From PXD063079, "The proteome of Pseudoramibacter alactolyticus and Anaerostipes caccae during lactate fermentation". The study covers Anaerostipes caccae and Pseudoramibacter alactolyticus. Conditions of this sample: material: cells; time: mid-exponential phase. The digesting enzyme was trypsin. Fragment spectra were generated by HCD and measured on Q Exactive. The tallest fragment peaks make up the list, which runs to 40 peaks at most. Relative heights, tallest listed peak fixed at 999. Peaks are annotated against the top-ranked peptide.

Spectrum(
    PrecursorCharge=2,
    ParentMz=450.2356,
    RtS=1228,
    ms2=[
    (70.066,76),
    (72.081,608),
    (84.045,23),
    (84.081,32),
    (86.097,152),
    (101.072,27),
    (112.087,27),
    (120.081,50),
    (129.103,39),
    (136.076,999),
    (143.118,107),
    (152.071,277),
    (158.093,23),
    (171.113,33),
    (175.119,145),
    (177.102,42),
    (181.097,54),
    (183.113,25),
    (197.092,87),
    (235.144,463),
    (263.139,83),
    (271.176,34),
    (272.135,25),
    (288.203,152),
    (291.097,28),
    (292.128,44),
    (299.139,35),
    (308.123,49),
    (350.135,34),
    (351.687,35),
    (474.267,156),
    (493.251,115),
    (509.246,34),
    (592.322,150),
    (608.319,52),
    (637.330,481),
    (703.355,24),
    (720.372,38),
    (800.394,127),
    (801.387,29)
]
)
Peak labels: 136.076 is Y immonium, 72.081 is V immonium, 637.330 is y5, 235.144 is a2, 474.267 is y4, 288.203 is y2, 86.097 is L/I immonium, 175.119 is y1, 800.394 is y6, 263.139 is b2, 271.176 is y2-NH3, 350.135 is internal-YGE, 112.087 is R-NH3 immonium, 158.093 is y1-NH3, 84.045 is E-H2O immonium
Peptide call: VYYGEIR
Chance of being right: 0.99
Other candidates: n/a
PTMs: none; Elemental formula: C42H62N10O12; Mass error: +2.0 ppm; Matched intensity: 70%; Bond coverage: 5 of 6; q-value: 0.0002; Protein's organism: Anaerostipes caccae; Neutral mass: 898.457 Da; Order not fixed by the main ion series: G4-E5